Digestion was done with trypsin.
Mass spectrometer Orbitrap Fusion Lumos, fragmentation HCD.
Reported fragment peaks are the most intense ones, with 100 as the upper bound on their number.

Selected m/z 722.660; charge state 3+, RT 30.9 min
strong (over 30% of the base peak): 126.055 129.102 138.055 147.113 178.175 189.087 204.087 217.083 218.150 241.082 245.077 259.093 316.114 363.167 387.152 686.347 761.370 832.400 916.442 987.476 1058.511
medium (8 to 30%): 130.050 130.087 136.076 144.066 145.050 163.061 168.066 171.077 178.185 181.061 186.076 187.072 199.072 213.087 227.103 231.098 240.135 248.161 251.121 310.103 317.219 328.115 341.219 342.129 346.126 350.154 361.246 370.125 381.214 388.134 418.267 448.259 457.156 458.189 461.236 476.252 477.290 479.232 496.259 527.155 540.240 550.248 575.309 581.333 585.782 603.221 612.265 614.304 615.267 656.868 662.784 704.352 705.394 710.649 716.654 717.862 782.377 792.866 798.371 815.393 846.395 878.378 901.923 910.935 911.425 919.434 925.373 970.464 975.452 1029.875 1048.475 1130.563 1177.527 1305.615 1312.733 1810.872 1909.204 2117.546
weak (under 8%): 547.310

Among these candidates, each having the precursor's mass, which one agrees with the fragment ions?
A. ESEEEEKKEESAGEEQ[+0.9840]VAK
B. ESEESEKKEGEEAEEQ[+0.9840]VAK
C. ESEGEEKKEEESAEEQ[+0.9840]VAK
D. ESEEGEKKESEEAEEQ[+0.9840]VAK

Candidate A. For the b and y ions, the match counts are 17 for A, 11 for B, 10 for C and 11 for D.

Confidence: 98%
Annotated peaks:
| m/z | ion |
|---|---|
| 129.102 | y1-H2O |
| 130.087 | y1-NH3 |
| 147.113 | y1 |
| 189.087 | a2 |
| 199.072 | b2-H2O |
| 217.083 | b2 |
| 218.150 | y2 |
| 316.114 | int(GEE) |
| 317.219 | y3 |
| 328.115 | b3-H2O |
| 346.126 | b3 |
| 370.125 | int(EEE-H2O) |
| 387.152 | int(AGEE) |
| 388.134 | int(EEE) |
| 457.156 | b4-H2O |
| 575.309 | y5 |
| 615.267 | b10-H2O++ |
| 686.347 | y6-H2O |
| 704.352 | y6 |
| 716.654 | parent-H2O+++ |
| 761.370 | y7 |
| 815.393 | y8-NH3 |
| 832.400 | y8 |
| 846.395 | y15++ |
| 901.923 | y16-H2O++ |
| 910.935 | y16++ |
| 919.434 | y9 |
| 925.373 | b16++ |
| 975.452 | y17++ |
| 1048.475 | y10 |
| 1177.527 | y11 |
| 1305.615 | y12 |